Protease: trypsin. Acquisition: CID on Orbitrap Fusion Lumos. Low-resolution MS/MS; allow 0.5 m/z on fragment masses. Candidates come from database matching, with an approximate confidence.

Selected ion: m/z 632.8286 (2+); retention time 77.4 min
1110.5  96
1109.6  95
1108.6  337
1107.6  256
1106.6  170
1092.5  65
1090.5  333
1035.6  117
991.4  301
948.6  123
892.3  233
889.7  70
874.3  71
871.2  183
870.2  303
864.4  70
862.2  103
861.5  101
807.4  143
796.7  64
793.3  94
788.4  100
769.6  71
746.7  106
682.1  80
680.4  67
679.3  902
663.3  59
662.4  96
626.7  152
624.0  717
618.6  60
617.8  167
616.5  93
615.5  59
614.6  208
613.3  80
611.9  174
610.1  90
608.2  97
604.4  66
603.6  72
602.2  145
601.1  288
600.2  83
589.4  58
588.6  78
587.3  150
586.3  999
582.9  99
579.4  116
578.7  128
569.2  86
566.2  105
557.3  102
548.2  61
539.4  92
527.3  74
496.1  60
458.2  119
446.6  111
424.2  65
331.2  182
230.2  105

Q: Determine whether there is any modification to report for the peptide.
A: Yes, the peptide has a TMT 6/10/11-plex tag on the N-terminus and carbamidomethylation on C2.

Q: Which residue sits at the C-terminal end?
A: Arginine, symbol R.

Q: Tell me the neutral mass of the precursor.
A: 1263.643 Da, the result of (m/z minus 1.00728) times 2.

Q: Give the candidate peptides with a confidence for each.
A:
1. (tmt)-SC(cam)SDNVVVR (prob. 0.99)

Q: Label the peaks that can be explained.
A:
586.3  y5
587.3  y5 iso1
624.0  precursor-H2O(2+)
679.3  b4
680.4  b4 iso1
788.4  y7
793.3  b5
864.4  a6
874.3  b6-H2O
892.3  b6
948.6  y8
991.4  b7
1090.5  b8

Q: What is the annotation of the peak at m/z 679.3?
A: m/z 679.3: b4, the first 4 residues (SCSD), charge 1+.